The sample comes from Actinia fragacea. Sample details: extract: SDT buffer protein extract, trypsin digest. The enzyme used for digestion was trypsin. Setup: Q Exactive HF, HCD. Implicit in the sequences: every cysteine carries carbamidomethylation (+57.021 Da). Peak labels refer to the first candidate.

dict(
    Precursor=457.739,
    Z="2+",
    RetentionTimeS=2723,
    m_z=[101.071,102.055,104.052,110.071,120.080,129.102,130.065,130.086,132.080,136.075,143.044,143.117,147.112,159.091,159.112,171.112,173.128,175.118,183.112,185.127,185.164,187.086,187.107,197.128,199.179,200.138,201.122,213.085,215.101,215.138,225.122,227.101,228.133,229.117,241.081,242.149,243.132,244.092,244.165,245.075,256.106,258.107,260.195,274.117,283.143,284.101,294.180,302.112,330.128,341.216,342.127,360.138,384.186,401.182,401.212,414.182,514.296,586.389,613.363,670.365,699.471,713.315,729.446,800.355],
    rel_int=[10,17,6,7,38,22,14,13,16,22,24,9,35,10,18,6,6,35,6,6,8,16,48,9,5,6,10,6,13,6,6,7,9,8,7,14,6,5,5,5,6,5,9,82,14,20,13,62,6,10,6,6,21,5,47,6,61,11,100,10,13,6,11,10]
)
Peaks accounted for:
y1 175.118
y3 401.212
y4 514.296
y5 613.363
b2 302.112
b3 401.182
y3-17 384.186
b2-18 284.101
a2 274.117
internal PE 227.101
Imm-E 102.055
Imm-W 159.091
Peptide candidates: {"DWVLPER": "medium"}